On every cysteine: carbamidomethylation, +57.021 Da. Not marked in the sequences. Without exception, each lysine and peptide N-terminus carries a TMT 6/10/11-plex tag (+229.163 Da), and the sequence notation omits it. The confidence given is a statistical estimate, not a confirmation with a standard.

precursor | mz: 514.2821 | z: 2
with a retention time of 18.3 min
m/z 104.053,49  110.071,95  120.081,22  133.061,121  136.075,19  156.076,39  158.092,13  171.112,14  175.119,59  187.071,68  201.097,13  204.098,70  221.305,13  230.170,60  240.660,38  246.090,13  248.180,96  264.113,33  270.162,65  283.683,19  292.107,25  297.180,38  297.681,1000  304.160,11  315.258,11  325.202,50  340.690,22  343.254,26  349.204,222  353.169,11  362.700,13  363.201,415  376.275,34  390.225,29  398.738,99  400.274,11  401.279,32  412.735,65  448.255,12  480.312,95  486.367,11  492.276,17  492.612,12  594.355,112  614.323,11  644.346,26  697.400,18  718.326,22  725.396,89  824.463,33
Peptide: IHNMVAN [98%]
Elemental formula: C41[13C]4H75N12[15N]O12S
Monoisotopic mass: 1026.5483 Da
Bonds covered: 6 of 6
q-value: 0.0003
From protein: Isoleucine--tRNA ligase (ileS, A0A6P1ZMJ1)
Residues: 455-461
Taxon: Oceanidesulfovibrio marinus
Observed mass: 1026.550 Da
Order not shown by the fragments: none
Peak identities: 133.061 (y1); 204.098 (y2); 343.254 (b1); 480.312 (b2); 594.355 (b3); 725.396 (b4); 363.201 (b4²⁺); 824.463 (b5); 412.735 (b5²⁺); 448.255 (b6²⁺); 187.071 (y2-NH3); 315.258 (a1); 697.400 (a4); 104.053 (immonium M); 110.071 (immonium H); 230.170 (whole tag)

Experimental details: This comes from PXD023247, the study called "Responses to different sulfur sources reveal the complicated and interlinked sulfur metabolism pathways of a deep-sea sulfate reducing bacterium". Sample from Oceanidesulfovibrio marinus. Sample conditions: run type: fraction series; strain: CS1; material: cells. Proteolysis was carried out with trypsin. The spectra come from Q Exactive Plus, and fragmentation was by HCD.